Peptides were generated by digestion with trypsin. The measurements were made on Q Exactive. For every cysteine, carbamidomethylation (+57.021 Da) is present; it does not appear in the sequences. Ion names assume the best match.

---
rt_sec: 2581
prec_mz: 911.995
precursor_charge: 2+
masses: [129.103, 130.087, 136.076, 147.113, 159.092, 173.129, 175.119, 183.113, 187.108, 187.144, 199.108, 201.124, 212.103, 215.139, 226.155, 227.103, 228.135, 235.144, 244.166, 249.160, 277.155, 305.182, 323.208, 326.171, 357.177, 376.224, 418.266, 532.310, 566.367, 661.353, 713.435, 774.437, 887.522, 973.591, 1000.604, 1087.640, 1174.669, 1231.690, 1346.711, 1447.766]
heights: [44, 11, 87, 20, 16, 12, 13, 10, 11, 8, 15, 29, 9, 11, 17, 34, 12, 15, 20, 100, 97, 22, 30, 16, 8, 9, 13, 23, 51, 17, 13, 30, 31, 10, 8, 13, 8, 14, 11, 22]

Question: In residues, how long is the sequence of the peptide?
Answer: It contains 17 residues.

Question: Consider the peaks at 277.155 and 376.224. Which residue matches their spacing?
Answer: Observed 99.069, residue mass 99.068, matched to valine (V).

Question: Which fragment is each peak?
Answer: 147.113: y1+ +K | 305.182: y3+ +GT | 418.266: y4+ +I | 532.310: y5+ +N | 661.353: y6+ +E | 774.437: y7+ +L | 887.522: y8+ +I | 1000.604: y9+ +I | 1087.640: y10+ +S | 1174.669: y11+ +S | 1231.690: y12+ +G | 1346.711: y13+ +D | 1447.766: y14+ +T | 277.155: b2+ +LY | 376.224: b3+ +V | 129.103: y1-H2O+ | 130.087: y1-NH3+ | 249.160: a2+ | 173.129: int. VT-CO | 183.113: int. VT-H2O | 201.124: int. VT | 228.135: int. NI | 357.177: int. LEN | 136.076: imm Y

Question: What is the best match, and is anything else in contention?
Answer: LYVTDGSSIILENIGTK
Reliability: 99%